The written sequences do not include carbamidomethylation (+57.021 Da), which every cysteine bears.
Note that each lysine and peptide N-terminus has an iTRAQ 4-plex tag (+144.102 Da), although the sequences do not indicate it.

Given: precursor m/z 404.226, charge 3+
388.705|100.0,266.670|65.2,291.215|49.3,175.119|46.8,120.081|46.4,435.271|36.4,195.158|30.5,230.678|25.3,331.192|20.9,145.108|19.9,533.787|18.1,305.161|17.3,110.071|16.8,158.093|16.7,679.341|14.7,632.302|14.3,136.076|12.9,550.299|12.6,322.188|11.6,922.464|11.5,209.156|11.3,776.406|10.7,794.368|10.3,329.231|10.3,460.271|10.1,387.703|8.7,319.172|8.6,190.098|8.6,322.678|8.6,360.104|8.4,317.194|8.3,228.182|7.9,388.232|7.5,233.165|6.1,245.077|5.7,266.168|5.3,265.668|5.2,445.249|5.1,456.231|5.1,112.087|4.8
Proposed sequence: KDEDLFR
Probability: 0.99
Modified residues: only the fixed ones
Elemental formula: C48[13C]6H87N13[15N]2O16
Monoisotopic mass: 1209.6597 Da
Explained intensity: 64%
From protein: Barrier-to-autointegration factor (Banf1, O54962)
Position in protein: 54-60
Taxon: Mus musculus
Measured neutral mass: 1209.656 Da
Explained peaks:
388.705|100.0 [b4++],266.670|65.2 [b2++],291.215|49.3 [?],175.119|46.8 [y1],120.081|46.4 [immonium F],435.271|36.4 [y3],195.158|30.5 [?],230.678|25.3 [?],331.192|20.9 [b3++],145.108|19.9 [whole tag],533.787|18.1 [?],305.161|17.3 [y2-NH3],110.071|16.8 [?],158.093|16.7 [y1-NH3],679.341|14.7 [y5],632.302|14.3 [?],136.076|12.9 [?],550.299|12.6 [y4],322.188|11.6 [y2],922.464|11.5 [?],209.156|11.3 [b1++],776.406|10.7 [b4],794.368|10.3 [y6],329.231|10.3 [?],460.271|10.1 [?],387.703|8.7 [?],319.172|8.6 [?],190.098|8.6 [?],322.678|8.6 [b3-NH3++],360.104|8.4 [int(DED)],317.194|8.3 [?],228.182|7.9 [?],388.232|7.5 [?],233.165|6.1 [?],245.077|5.7 [int(DE)],266.168|5.3 [?],265.668|5.2 [?],445.249|5.1 [b5++],456.231|5.1 [?],112.087|4.8 [immonium R-NH3]

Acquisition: Sample from Mus musculus. Sample details: material: sperm; itraq mix: Cmtm4 knockout and wild type. The protein sample was treated with trypsin for digestion. Analysis was carried out on Q Exactive.